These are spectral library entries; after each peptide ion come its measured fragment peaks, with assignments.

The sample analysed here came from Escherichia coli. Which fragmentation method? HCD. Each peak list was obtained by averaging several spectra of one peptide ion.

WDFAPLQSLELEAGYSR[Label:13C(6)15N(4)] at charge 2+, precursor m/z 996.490
{101.071, 175} [imm. Q] {120.081, 735} [imm. F] {129.102, 131} {130.065, 393}
{132.081, 110} {136.075, 250} [imm. Y] {143.081, 137} {159.091, 659} [imm. W]
{175.118, 121} {183.149, 364} [internal-PL-CO] {185.127, 188} [y1] {191.084, 121}
{202.086, 124} {211.143, 220} [internal-PL] {216.097, 188} [internal-QS] {219.079, 136}
{232.111, 91} {235.107, 108} [internal-DF-CO] {263.102, 105} [internal-DF] {274.118, 101} [a2]
{285.086, 519} {302.113, 999} [b2] {339.202, 276} [internal-PLQ] {404.159, 147}
{426.234, 127} [internal-PLQS] {449.181, 250} [b3] {492.244, 128} [y4] {563.280, 386} [y5]
{692.321, 157} [y6] {804.396, 99} {805.405, 318} [y7] {934.448, 218} [y8]
{1009.530, 154} {1047.532, 164} [y9] {1122.613, 126} {1134.564, 382} [y10]
{1245.599, 112} [y11-NH3] {1262.621, 159} [y11] {1472.758, 469} [y13] {1547.838, 97}
Match confidence: confident, 99%